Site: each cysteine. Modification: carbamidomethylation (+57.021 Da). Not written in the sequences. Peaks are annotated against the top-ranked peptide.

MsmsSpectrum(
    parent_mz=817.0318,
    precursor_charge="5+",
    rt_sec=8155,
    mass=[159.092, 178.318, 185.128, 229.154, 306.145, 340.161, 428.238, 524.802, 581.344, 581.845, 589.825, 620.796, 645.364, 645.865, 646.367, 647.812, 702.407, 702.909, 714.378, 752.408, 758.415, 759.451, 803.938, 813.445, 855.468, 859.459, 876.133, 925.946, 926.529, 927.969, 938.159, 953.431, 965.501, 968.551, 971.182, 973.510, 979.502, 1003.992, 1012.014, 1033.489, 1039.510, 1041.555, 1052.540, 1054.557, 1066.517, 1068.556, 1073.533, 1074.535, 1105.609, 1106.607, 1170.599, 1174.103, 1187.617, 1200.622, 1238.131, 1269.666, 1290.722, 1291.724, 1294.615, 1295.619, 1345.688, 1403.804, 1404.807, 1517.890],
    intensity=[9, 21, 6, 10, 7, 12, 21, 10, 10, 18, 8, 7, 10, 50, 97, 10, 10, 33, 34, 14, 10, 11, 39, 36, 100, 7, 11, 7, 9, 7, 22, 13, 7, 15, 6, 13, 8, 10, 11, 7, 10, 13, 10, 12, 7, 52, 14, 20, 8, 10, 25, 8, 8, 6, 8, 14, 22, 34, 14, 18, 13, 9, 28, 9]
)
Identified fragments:
855.468,y8
1068.556,b18^2
803.938,y14^2
813.445,b7
714.378,b6
1170.599,b10
938.159,y24^3
428.238,y8^2
968.551,y9
752.408,int(PIYQHL)
1269.666,b11
1041.555,b9
973.510,y17^2
340.161,int(PNQ)
1012.014,b17^2
876.133,y23^3
1106.607,y10+i
758.415,y7
581.344,b5-18
1052.540,y27^3
926.529,b8
159.092,Imm-W
1174.103,b20^2
1105.609,y10
1238.131,b21^2
859.459,y15-17^2
927.969,b15^2
971.182,y25^3
185.128,int(AL)
Plausible peptides: {"LRTDIDVLDEVWQDRPALPNQPIYQHLPPQATVSR": "good"}
Molecular formula: C182H286N52O55; Calculated monoisotopic mass: 4080.1181 Da; Error: +1.1 ppm; Matched intensity: 48%; Backbone bonds with an ion: 16 of 34; Neutral mass: 4080.123 Da; Order taken from the database: L1-D6, Q13-R15, P16-A17, P19-N20, P22-Q25, P29-R35

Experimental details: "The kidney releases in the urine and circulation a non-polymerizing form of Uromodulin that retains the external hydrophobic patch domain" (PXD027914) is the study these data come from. The sample: organism: Homo sapiens; method: Orbitrap Fusion Lumos, trypsin digest, EThcD. The peptides result from digestion with trypsin. The fragmentation method was HCD.